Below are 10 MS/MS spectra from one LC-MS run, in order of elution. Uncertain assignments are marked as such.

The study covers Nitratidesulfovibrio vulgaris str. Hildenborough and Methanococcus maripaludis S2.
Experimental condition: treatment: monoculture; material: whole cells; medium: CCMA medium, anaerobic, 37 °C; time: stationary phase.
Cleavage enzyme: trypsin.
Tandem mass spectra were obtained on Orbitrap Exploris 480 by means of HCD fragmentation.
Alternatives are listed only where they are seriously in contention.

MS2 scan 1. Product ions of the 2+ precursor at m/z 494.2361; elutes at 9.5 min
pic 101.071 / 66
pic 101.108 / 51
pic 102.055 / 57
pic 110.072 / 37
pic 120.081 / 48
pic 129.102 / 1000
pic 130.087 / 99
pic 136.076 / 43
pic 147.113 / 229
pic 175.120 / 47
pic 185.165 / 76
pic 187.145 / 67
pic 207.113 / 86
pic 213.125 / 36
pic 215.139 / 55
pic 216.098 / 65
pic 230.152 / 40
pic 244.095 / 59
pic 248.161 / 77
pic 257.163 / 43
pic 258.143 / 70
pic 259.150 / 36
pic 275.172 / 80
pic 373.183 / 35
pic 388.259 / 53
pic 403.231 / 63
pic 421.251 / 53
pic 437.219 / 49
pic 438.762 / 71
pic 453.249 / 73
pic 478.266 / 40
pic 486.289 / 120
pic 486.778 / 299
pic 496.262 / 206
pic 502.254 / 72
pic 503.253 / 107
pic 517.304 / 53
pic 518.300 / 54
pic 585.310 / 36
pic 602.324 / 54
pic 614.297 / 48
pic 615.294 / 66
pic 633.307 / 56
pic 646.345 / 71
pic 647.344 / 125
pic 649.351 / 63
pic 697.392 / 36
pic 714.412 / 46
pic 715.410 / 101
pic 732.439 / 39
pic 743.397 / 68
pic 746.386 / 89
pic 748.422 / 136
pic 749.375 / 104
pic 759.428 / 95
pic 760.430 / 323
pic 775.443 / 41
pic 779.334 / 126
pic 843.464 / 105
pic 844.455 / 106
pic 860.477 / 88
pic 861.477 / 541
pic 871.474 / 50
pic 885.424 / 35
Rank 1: unidentified

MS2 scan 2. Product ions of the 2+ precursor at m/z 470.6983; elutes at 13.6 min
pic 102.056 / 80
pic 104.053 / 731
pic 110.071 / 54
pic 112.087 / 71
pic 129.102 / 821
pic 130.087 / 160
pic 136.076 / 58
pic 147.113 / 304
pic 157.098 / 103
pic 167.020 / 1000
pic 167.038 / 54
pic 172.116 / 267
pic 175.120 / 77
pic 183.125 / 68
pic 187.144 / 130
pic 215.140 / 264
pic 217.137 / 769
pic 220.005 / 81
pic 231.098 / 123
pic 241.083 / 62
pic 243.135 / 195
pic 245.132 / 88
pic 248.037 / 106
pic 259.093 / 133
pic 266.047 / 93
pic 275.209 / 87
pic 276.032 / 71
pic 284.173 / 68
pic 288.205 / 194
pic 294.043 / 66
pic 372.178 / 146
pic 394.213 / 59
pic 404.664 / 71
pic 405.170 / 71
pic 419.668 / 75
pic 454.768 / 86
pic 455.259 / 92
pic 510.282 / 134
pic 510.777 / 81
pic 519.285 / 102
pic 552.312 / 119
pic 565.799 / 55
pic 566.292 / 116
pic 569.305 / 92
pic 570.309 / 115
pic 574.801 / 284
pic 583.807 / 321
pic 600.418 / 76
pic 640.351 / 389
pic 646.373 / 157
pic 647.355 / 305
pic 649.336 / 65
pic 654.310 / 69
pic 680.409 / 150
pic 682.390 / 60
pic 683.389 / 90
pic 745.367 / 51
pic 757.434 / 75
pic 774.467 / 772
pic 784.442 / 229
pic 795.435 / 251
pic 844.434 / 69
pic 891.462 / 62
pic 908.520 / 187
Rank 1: none found

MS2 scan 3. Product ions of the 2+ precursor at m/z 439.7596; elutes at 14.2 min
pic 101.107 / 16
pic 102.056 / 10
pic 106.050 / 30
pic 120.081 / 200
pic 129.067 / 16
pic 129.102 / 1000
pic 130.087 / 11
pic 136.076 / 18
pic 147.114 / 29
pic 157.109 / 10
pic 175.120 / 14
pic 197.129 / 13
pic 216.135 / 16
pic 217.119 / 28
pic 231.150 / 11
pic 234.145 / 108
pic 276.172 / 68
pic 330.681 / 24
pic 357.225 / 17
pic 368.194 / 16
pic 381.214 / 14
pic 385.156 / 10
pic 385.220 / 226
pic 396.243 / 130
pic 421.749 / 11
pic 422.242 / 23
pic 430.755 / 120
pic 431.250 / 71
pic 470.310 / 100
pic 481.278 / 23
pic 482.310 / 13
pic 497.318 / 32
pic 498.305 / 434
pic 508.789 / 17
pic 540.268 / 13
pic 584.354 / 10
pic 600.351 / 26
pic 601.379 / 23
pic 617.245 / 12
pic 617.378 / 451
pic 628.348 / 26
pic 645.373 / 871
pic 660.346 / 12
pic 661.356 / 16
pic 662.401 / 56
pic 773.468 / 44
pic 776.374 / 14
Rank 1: no peptide assigned

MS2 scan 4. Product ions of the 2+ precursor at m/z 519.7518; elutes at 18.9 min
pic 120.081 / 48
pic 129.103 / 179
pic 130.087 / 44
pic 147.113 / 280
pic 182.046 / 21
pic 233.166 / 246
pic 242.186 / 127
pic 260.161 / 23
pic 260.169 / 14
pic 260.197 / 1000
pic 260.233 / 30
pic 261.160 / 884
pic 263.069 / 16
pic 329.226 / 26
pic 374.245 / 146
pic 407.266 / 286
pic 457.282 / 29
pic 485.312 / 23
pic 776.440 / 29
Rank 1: unknown

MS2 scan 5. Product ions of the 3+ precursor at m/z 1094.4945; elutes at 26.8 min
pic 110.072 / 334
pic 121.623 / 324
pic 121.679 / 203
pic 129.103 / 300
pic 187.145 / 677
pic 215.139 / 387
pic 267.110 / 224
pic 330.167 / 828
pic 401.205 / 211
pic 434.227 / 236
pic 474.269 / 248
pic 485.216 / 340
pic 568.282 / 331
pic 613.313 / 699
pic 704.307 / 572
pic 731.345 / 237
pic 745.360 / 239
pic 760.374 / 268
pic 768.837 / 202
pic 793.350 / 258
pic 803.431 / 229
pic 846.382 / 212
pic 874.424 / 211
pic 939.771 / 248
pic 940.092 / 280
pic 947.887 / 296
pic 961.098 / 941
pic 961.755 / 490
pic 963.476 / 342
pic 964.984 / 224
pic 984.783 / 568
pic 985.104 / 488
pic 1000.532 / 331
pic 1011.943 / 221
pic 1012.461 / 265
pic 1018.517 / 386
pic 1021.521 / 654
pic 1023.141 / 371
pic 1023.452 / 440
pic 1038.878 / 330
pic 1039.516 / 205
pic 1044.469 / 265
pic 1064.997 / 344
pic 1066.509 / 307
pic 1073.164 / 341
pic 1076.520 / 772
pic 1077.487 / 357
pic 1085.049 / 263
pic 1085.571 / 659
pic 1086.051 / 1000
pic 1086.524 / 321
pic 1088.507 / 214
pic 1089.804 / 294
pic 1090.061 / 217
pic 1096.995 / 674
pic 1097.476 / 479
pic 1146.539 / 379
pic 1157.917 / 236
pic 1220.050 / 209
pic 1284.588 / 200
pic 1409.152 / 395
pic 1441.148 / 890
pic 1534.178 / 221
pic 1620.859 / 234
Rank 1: TLDAPTDEFVGLKGGEDEPHEHNPM(+15.99)MGWR
Conf.: low
Lower-ranked matches: TLDAPTDEFVGLKGGEDEPHEHNPMM(+15.99)GWR (low)
From protein: Phosphoenolpyruvate synthase (ppsA, Q6LY97)
Species: Methanococcus maripaludis
Fragment matches (best match): 110.072 [imm(H)], 187.145 [a2], 215.139 [b2], 330.167 [b3], 401.205 [b4], 704.307 [y11^2], 768.837 [y12^2], 793.350 [y6], 947.887 [y16^2], 984.783 [y26^3], 1011.943 [y17^2], 1044.469 [y8], 1064.997 [y19-CH4SO^2], 1073.164 [precursor-CH4SO^3], 1088.507 [precursor-H2O^3], 1096.995 [y19^2], 1146.539 [b11], 1220.050 [y21^2], 1284.588 [y22^2], 1409.152 [y25-CH4SO^2], 1441.148 [y25^2], 1534.178 [y27^2]

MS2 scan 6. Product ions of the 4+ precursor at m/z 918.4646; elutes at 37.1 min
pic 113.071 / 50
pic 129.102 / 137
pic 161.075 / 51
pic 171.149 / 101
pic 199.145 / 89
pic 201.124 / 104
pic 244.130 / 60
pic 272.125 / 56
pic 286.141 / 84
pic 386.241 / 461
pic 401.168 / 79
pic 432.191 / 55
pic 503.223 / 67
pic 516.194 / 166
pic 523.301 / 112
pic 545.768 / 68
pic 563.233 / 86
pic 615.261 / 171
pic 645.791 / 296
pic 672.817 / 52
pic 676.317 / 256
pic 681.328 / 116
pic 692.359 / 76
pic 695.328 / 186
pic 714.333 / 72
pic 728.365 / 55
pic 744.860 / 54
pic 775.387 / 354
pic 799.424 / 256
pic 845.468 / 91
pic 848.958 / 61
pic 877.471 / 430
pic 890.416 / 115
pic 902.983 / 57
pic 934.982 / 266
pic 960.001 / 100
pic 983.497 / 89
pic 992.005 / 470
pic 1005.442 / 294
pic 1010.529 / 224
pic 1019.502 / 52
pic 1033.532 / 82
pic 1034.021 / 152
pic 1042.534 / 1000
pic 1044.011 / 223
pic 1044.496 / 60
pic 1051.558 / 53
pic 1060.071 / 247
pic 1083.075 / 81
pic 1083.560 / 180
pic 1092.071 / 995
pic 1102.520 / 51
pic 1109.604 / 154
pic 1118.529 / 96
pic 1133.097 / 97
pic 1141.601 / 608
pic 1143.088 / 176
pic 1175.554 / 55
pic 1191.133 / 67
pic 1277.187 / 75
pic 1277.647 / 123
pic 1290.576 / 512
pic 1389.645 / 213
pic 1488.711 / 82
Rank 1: GMDKMLVDDLGDVVVTNDGVTILREM(+15.99)SVEHPAAK
Conf.: very high
Modified residues: oxidation on M26
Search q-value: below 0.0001
Fragment matches: 129.102 [y1-H2O], 161.075 [a2], 171.149 [int(VV-CO)], 199.145 [int(VV)], 201.124 [y2-NH3], 244.130 [int(DK)], 272.125 [int(GDV)], 286.141 [int(DLG)], 386.241 [y4], 401.168 [int(DDLG)], 432.191 [b4], 503.223 [b9^2], 523.301 [y5], 563.233 [b5], 645.791 [b12^2], 676.317 [b6], 692.359 [y12^2], 695.328 [b13^2], 744.860 [b14^2], 775.387 [b7], 799.424 [y14^2], 845.468 [y16-CH4SO^2], 848.958 [y15^2], 877.471 [y16^2], 890.416 [b8], 902.983 [y17-CH4SO^2], 934.982 [y17^2], 960.001 [y18-CH4SO^2], 983.497 [y18-NH3^2], 992.005 [y18^2], 1005.442 [b9], 1010.529 [y19-CH4SO^2], 1033.532 [y19-H2O^2], 1034.021 [y19-NH3^2], 1042.534 [y19^2], 1060.071 [y20-CH4SO^2], 1083.560 [y20-NH3^2], 1092.071 [y20^2], 1109.604 [y21-CH4SO^2], 1118.529 [b10], 1141.601 [y21^2], 1175.554 [b11], 1191.133 [y22^2], 1290.576 [b12], 1389.645 [b13], 1488.711 [b14]

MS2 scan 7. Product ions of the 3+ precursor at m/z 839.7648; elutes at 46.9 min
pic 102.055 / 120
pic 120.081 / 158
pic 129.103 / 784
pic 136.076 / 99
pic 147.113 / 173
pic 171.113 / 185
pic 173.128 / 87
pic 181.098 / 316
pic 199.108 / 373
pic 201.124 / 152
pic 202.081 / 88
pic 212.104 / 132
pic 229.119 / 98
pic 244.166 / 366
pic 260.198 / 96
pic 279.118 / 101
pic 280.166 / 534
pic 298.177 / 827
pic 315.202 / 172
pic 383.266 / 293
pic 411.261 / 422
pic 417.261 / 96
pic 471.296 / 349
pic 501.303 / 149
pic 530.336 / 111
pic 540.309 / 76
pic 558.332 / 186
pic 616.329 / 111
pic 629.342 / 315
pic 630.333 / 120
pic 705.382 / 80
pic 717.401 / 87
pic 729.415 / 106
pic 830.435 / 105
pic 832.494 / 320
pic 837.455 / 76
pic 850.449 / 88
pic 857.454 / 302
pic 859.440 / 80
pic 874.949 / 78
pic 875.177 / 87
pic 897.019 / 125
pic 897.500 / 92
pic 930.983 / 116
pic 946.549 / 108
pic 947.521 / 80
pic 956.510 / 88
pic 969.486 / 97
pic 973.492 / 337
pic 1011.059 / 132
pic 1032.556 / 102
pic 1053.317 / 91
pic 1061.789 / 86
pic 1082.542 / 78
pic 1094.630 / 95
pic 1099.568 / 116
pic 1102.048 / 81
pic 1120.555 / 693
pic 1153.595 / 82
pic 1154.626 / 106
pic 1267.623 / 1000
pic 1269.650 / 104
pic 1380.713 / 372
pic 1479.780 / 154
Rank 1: NSINDILLEMENDGTLDELKLK
Conf.: low
Fragment matches: 102.055 [imm(E)], 129.103 [y1-H2O], 147.113 [y1], 202.081 [b2], 260.198 [y2], 471.296 [y8-H2O^2], 930.983 [y16^2], 1102.048 [y19^2], 1120.555 [b20-H2O^2]

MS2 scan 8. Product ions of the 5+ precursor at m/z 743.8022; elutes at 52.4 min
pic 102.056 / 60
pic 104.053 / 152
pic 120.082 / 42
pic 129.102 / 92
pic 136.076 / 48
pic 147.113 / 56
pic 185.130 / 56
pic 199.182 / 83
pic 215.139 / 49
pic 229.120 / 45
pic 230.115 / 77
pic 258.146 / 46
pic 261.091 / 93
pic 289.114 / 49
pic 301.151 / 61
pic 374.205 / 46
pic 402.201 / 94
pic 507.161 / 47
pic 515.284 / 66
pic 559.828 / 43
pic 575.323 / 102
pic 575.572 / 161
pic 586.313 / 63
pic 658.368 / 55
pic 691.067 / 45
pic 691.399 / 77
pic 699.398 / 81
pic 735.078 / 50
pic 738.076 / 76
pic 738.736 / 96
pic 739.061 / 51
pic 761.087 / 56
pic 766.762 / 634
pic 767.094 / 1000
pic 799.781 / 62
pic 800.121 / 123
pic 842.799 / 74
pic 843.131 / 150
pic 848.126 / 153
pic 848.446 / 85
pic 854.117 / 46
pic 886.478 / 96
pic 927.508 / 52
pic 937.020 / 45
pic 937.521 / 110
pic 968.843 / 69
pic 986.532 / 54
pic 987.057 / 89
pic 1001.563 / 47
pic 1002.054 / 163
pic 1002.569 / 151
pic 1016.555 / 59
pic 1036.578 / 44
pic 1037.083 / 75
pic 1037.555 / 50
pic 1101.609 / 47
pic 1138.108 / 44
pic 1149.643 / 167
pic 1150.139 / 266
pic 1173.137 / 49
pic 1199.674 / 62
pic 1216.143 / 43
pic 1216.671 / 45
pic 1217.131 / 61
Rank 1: SSNIIALIDMMEVPAVQLQEIRDKIRDQM(+15.99)TLK
Conf.: high
Modified residues: oxidation on M29
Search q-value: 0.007
From protein: Large ribosomal subunit protein uL10 (rpl10, Q6M0L1)
Species: Methanococcus maripaludis
Fragment matches: 102.056 [imm(E)], 104.053 [imm(M)], 129.102 [y1-H2O], 147.113 [y1], 289.114 [b3], 374.205 [a4], 402.201 [b4], 507.161 [int(DMME)], 515.284 [b5], 586.313 [b6], 699.398 [b7], 766.762 [y19^3], 767.094 [y19^3 iso1], 799.781 [y20^3], 800.121 [y20^3 iso1], 842.799 [y21^3], 843.131 [y21^3 iso1], 886.478 [y22^3], 927.508 [b9], 1149.643 [y19^2], 1150.139 [y19^2 iso1], 1199.674 [y10-CH4SO]

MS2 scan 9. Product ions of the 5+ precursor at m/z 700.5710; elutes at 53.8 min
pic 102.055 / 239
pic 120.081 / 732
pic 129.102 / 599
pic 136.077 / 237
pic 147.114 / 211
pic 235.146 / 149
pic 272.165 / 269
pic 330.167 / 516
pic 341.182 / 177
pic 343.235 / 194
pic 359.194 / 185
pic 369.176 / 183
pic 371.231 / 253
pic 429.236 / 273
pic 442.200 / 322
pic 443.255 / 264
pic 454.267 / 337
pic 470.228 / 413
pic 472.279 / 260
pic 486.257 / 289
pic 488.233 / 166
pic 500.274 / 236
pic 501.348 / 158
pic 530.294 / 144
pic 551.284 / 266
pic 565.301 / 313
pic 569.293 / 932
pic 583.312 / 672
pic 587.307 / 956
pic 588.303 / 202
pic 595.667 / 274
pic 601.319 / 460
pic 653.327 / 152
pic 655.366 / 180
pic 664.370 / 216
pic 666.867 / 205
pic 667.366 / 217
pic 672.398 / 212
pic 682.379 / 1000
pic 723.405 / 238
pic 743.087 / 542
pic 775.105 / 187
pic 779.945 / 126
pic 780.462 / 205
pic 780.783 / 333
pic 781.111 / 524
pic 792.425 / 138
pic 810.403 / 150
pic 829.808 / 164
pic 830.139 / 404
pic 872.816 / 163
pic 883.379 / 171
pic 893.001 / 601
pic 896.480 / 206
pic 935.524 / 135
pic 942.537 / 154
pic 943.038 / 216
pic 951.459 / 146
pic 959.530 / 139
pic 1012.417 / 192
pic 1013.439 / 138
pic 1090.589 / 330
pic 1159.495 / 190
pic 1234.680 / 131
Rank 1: M(+15.99)KYLTDDEFINTKVPEIINKMESELGALIK
Conf.: high
Modified residues: oxidation on M1
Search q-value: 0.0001
From protein: A-type ATP synthase subunit A (atpA, Q6LYE7)
Species: Methanococcus maripaludis
Fragment matches: 102.055 [imm(E)], 120.081 [imm(F)], 129.102 [y1-H2O], 136.077 [imm(Y)], 147.114 [y1], 330.167 [int(LTD)], 442.200 [b7^2], 454.267 [int(KVPE)], 501.348 [y5], 595.667 [y16^3], 601.319 [y11-NH3^2], 653.327 [b5], 666.867 [y12^2], 667.366 [y12^2 iso1], 723.405 [y13^2], 743.087 [y20^3], 779.945 [y14^2], 780.783 [y21^3], 781.111 [y21^3 iso1], 829.808 [y22^3], 830.139 [y22^3 iso1], 872.816 [y23^3], 883.379 [b7], 893.001 [y16^2], 942.537 [y17^2], 943.038 [y17^2 iso1], 959.530 [y9], 1012.417 [b8], 1090.589 [y10], 1159.495 [b9]

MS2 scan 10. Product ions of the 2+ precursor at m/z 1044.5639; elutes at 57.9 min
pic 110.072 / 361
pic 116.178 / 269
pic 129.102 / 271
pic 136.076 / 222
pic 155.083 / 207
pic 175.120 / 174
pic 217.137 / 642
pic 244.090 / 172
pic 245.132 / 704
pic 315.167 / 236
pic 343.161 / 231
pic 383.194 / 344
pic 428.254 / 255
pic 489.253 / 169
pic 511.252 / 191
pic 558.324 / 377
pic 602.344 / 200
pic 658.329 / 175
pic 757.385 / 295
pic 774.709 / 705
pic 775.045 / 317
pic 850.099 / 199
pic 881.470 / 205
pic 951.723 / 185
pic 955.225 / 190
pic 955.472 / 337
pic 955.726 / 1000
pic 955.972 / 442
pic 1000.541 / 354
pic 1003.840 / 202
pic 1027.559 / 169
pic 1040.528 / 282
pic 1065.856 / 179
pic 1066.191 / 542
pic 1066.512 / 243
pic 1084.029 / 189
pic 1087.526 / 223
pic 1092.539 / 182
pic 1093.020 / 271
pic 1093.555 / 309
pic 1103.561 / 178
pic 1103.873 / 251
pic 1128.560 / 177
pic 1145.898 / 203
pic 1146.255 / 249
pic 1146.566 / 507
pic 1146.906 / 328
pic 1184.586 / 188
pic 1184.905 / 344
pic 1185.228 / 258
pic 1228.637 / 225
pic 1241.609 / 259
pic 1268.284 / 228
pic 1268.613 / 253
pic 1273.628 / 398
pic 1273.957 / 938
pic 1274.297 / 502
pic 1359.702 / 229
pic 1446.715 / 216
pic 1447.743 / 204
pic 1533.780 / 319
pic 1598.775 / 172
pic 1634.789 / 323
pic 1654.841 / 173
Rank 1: no peptide assigned